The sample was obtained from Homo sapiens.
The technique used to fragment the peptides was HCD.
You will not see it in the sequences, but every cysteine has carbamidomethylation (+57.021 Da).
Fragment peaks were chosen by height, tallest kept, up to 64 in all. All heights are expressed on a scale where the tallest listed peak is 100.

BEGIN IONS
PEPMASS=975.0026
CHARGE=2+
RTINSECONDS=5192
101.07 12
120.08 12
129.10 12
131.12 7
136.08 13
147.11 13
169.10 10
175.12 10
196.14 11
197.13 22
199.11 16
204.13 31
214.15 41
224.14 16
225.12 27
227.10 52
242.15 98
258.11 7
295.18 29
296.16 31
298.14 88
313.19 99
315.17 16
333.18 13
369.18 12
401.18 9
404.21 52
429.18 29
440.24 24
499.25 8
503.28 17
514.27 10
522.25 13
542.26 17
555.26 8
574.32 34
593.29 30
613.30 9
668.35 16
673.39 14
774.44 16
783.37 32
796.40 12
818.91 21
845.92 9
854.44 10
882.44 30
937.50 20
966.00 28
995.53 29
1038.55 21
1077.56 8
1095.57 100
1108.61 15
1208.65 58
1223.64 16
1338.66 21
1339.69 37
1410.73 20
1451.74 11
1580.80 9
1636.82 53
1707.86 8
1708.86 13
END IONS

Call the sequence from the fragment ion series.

Precursor m/z = 975.0026, charge = 2+, neutral mass = 1947.991 Da.

y series (read from the C-terminus; start 19.018, water plus a proton):
y1 147.11: +128.09 = K
y2 204.13: +57.02 = G
y3 333.18: +129.05 = E
y4 404.21: +71.03 = A
y5 503.28: +99.07 = V
y6 574.32: +71.04 = A
y7 673.39: +99.07 = V
y8 774.44: +101.05 = T
y9 937.50: +163.06 = Y
y10 1038.55: +101.05 = T
y11 1095.57: +57.02 = G
y12 1208.65: +113.08 = L/I
y13 1339.69: +131.04 = M
y14 1410.73: +71.04 = A
y16 1636.82: +226.09 = a gap consistent with E + P
y17 1707.86: +71.04 = A
Gap between the last y ion and the whole peptide (MH+): 241.14 = a gap consistent with L/I + Q

For the b series, read from the N-terminus and start from a proton (1.007):
b2 242.15: +241.14 = a gap consistent with L/I + Q
b3 313.19: +71.04 = A
b ion 854.44: +541.25 = a gap, not read here

Reading, N- to C-terminus: [241.14]A[226.09]AMLGTYTVAVAEGK (unresolved stretches are given as masses). Each L may be isoleucine.

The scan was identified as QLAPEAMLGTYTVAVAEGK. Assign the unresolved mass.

241.14 = QL (calculated 241.143)
226.09 = PE (calculated 226.095)
Whole peptide: calculated 1947.998 Da, measured 1947.991.

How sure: very high
Peak assignments: 1095.57 -> y11, 313.19 -> b3, 242.15 -> b2, 298.14 -> int. APE, 1208.65 -> y12, 1636.82 -> y16, 227.10 -> int. PE, 404.21 -> y4, 214.15 -> a2, 1339.69 -> y13, 574.32 -> y6, 296.16 -> b3-NH3, 204.13 -> y2, 593.29 -> b6-NH3, 295.18 -> b3-H2O, 429.18 -> int. PEAM, 966.00 -> precursor-H2O++, 225.12 -> b2-NH3, 1038.55 -> y10, 818.91 -> y16++, 1410.73 -> y14, 937.50 -> y9, 503.28 -> y5, 542.26 -> int. PEAML, 315.17 -> y3-H2O, 199.11 -> int. PE-CO, 224.14 -> b2-H2O, 774.44 -> y8, 673.39 -> y7, 147.11 -> y1, 333.18 -> y3, 1708.86 -> y17 iso1, 522.25 -> b5-NH3, 136.08 -> imm. Y, 129.10 -> y1-H2O, 369.18 -> int. APEA, 101.07 -> a1, 169.10 -> int. AP, 854.44 -> b8, 845.92 -> y17-NH3++, 1077.56 -> y11-H2O, 1707.86 -> y17, 258.11 -> int. AEG